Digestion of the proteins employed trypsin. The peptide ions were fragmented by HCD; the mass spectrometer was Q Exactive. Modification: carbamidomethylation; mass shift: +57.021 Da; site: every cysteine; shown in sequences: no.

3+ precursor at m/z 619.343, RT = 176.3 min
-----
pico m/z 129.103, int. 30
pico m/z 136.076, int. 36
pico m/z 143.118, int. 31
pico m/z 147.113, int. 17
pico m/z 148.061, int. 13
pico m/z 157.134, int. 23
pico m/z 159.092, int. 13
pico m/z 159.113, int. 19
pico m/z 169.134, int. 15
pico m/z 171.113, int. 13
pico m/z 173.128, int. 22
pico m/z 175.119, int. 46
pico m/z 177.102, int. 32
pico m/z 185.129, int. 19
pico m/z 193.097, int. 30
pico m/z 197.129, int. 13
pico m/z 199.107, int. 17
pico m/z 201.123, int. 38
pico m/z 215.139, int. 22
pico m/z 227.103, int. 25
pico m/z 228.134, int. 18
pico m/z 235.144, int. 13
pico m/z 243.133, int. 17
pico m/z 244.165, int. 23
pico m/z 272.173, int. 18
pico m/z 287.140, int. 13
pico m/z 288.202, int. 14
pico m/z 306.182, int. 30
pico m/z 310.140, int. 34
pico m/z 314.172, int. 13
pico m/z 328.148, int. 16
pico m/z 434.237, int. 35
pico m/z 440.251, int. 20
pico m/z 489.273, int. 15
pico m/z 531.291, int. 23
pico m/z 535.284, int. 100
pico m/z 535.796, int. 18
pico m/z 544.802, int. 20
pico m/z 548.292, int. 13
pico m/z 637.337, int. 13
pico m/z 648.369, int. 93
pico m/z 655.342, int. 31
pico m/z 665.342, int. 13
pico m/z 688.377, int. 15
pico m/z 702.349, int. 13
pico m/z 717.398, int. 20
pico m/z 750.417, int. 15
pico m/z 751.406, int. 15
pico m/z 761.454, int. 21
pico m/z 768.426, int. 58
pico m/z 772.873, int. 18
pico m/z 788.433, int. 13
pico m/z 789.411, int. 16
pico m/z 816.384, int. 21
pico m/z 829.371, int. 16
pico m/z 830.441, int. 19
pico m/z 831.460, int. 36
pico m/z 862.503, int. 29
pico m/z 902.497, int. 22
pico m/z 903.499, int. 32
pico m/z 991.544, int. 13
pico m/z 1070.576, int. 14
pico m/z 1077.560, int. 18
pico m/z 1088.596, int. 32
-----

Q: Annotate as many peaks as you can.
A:
171.11,a2
175.12,y1
197.13,int TL-H2O
199.11,b2
215.14,int TL
227.10,int PE
310.14,int PET-H2O
328.15,int PET
434.24,y4
440.25,b4
535.28,y5
535.80,y10-H2O^2
544.80,y10^2
637.34,b6-H2O
648.37,y6
655.34,b6
750.42,b7-H2O
751.41,b7-NH3
761.45,y7
768.43,b7
862.50,y8
991.54,y9
1070.58,y10-H2O
1077.56,b10-H2O
1088.60,y10

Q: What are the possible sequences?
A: PTLQSQLPETLLTSTAR
Posterior probability: 99%
Also possible: none found

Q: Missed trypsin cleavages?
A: None.